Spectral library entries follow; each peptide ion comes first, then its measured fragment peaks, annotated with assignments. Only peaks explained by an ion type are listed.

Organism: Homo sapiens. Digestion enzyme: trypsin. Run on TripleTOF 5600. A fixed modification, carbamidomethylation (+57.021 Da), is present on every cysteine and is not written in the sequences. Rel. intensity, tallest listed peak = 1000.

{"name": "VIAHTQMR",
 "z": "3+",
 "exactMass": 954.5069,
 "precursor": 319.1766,
 "data": [[86.096, 128, "immonium L/I"], [110.073, 64, "immonium H"], [175.115, 40, "y1"], [185.129, 23, "int IA"], [185.164, 325, "a2"], [209.103, 136, "y3-NH3(2+)"], [213.161, 143, "b2"], [268.139, 29, "y4(2+)"], [306.160, 43, "y2"], [313.176, 52, "parent-H2O(3+)"], [327.665, 168, "y5-H2O(2+)"], [336.667, 319, "y5(2+)"], [363.179, 421, "y6-H2O(2+)"], [372.188, 1000, "y6(2+)"], [417.194, 20, "y3-NH3"], [419.723, 116, "y7-H2O(2+)"], [420.208, 35, "y7-NH3(2+)"], [428.727, 884, "y7(2+)"], [434.223, 75, "y3"], [517.261, 38, "y4-H2O"], [518.234, 29, "y4-NH3"], [535.272, 465, "y4"], [654.305, 46, "y5-H2O"], [672.330, 203, "y5"], [743.365, 93, "y6"]]}
How sure: 99%